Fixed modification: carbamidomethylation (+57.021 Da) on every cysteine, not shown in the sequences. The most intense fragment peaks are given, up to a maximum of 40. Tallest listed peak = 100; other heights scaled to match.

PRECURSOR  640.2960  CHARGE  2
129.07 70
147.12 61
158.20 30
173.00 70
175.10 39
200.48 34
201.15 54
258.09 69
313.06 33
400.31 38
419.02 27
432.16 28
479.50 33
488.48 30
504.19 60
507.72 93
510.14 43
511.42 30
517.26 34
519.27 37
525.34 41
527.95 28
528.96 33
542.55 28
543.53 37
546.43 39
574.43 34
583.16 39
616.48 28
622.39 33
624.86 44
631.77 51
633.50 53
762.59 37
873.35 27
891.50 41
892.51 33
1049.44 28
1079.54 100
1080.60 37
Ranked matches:
1. AEGMEESNTLAK - very high, 99%
Elemental formula: C51H86N14O22S; Monoisotopic mass: 1278.5762 Da; Precursor mass error: +1.0 ppm; Explained intensity: 45%; Precursor neutral mass: 1278.577 Da
Annotated peaks:
147.12 → y1
432.16 → y4
546.43 → y5
633.50 → y6
762.59 → y7
891.50 → y8
1079.54 → y10
201.15 → b2
258.09 → b3
129.07 → y1-H2O
616.48 → y6-NH3
873.35 → y8-H2O
173.00 → a2
631.77 → precursor-H2O^2
1080.60 → y10 iso1

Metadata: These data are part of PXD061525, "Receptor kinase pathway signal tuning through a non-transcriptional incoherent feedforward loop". Material from Arabidopsis thaliana was analysed. Recorded for this sample: treatment: CLE45 peptide; material: seedlings; dose: 20 nM; time: 2 h treatment; extract: anti-GFP immunoprecipitate, MAKR5 gel band 60-100 kDa. Peptides were produced with trypsin as the protease. The spectra were recorded on Orbitrap Fusion. Low-resolution MS/MS; allow 0.5 m/z on fragment masses.